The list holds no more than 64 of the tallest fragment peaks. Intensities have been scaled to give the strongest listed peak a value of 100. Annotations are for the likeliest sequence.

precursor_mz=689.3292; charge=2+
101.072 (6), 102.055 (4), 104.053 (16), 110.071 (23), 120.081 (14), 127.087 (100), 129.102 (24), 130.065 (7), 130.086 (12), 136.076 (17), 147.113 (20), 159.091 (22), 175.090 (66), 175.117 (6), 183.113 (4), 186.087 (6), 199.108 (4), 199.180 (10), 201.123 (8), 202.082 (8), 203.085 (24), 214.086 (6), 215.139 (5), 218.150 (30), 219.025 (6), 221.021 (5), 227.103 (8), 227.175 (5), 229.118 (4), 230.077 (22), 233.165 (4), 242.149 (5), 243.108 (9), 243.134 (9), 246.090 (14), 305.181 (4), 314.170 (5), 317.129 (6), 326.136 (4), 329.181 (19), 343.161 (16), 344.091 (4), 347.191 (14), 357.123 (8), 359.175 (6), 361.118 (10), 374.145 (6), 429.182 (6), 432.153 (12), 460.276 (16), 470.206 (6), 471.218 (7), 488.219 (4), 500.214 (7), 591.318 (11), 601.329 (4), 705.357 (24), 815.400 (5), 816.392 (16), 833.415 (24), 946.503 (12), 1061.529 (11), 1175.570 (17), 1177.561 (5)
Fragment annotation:
147.113: y1
218.150: y2
347.191: y3
460.276: y4
591.318: y5
705.357: y6
833.415: y7
946.503: y8
1061.529: y9
1175.570: y10
203.085: b2
317.129: b3
432.153: b4
129.102: y1-H2O
130.086: y1-NH3
201.123: y2-NH3
329.181: y3-H2O
815.400: y7-H2O
816.392: y7-NH3
175.090: a2
202.082: int. ND-CO
215.139: int. LE-CO
229.118: int. DL
230.077: int. ND
242.149: int. LQ
243.108: int. QN
243.134: int. LE
246.090: int. MN
314.170: int. LEA
343.161: int. NDL
359.175: int. NML
361.118: int. MND
471.218: int. NDLQ
488.219: int. NMLE
101.072: imm. Q
102.055: imm. E
104.053: imm. M
What it could be: {"AMNDLQNMLEAK": 0.99}
Mods: none; Monoisotopic mass: 1376.6428 Da; Error: +0.7 ppm; Intensity explained: 63%; Protein's organism: Canis lupus

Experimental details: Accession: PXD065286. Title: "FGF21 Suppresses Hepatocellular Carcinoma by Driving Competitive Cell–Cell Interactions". The sample was obtained from Canis lupus familiaris. Recorded for this sample: strain: MDCK; material: cells; genotype: FLAG-tagged ASK1 stable expression with tetracycline-inducible Scrib shRNA; extract: biotin switch, anti-FLAG immunoprecipitation of ASK1, trypsin digest. The proteins underwent trypsin digestion. Instrument used: Q Exactive.